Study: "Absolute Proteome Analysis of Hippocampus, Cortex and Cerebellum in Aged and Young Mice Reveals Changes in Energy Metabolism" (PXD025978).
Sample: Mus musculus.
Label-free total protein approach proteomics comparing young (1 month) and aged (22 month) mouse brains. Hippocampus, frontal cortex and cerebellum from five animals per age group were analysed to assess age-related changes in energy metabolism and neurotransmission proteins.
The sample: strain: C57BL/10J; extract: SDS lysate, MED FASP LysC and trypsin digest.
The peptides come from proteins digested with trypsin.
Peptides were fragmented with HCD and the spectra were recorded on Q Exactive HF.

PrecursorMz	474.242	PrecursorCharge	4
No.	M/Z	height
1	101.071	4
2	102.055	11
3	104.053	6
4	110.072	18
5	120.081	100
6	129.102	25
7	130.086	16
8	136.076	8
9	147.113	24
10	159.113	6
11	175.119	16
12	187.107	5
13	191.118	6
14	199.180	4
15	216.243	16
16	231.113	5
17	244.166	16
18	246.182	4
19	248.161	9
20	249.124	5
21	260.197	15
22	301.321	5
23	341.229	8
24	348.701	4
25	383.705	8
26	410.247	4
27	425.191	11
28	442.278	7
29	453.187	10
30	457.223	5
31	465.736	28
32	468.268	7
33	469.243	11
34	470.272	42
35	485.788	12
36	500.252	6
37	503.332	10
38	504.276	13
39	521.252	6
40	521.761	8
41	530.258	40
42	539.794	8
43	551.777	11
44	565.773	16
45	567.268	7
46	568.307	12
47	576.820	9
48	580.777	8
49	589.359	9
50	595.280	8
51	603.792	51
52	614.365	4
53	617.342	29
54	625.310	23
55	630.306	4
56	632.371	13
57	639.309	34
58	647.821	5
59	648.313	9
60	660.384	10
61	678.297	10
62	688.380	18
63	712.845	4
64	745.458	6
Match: RIAEFAFEYARNNHR
Confidence: 99%
Runners-up: -
Elemental formula: C84H124N28O23
Taxon: Mus musculus
Neutral mass: 1892.939 Da
Annotation:
y1	175.119
y7++	465.736
y8++	530.258
y9++	603.792
y10++	639.309
y11++	712.845
b3	341.229
b4	470.272
b5	617.342
b6	688.380
y7-NH3++	457.223
y8-H2O++	521.252
y9-NH3++	595.280
y10-H2O++	630.306
a4	442.278
a6	660.384
E immonium	102.055
H immonium	110.072
F immonium	120.081
Y immonium	136.076